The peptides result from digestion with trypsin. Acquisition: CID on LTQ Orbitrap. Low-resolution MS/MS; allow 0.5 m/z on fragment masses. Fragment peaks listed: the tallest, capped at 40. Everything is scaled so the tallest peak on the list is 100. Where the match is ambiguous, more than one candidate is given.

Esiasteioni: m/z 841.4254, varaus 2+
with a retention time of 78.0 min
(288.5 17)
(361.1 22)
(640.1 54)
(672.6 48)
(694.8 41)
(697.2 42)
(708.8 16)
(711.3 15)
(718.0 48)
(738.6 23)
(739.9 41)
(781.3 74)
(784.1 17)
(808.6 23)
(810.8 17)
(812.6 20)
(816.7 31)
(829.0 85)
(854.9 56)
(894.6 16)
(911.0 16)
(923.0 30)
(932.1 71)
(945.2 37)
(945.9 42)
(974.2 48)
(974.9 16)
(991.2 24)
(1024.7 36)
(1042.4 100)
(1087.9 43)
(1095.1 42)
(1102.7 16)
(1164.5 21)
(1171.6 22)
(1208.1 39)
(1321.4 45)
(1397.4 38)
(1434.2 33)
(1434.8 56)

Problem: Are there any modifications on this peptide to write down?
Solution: No modification to report.

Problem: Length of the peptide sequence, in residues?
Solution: 15 residues in total.

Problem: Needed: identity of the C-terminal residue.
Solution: Asparagine [N].

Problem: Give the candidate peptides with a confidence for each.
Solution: LYAYEPADTALLLDN
How sure: 99%

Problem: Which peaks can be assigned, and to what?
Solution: {"y_3": 361.1, "b_5": 640.1, "b_8": 923.0, "y_9": 945.2, "y_10": 1042.4, "b_10": 1095.1, "y_11": 1171.6, "b_12": 1321.4, "b_13": 1434.8}

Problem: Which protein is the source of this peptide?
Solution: Anterior gradient protein 2 homolog (AGR2, O95994), residues 149 to 163.

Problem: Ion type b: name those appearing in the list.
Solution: b5, b8, b10, b12 and b13.

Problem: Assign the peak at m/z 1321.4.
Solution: m/z 1321.4: b_12, the first 12 residues (LYAYEPADTALL), charge 1+.

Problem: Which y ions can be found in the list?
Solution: y3, y9, y10 and y11.